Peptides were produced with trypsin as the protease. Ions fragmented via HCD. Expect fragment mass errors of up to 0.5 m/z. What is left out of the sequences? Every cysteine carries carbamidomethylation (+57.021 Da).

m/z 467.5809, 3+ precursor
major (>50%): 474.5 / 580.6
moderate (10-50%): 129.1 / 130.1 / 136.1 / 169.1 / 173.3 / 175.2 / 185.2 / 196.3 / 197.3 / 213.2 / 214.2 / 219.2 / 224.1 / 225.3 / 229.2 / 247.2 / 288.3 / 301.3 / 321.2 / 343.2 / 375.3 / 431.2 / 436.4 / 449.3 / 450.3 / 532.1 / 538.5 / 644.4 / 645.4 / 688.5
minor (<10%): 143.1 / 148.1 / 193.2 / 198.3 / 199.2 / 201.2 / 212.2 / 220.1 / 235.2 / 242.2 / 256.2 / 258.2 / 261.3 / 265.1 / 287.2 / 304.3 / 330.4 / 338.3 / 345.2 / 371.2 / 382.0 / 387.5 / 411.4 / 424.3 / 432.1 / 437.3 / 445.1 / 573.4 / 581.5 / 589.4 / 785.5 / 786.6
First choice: QLPDFRPGDTVR
Assignment confidence: 99%
Modifications: none
Chemical formula: C61H97N19O19
Calculated monoisotopic mass: 1399.7208 Da
Backbone bonds with an ion: 6 of 11
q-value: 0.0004
Protein match: Large ribosomal subunit protein bL19 (rplS, Q9RWB4)
Species: Deinococcus radiodurans
Order taken from the database: Q1-L2, F5-R6, P7-D9, T10-V11
Identified fragments:
ion	m/z
y1	175.2
a2	214.2
b2	242.2
y2-18	256.2
b3-18	321.2
y3	375.3
y8^2	474.5
y9^2	532.1
a5	573.4
y10^2	580.6
y6	644.4
y6 M+1	645.4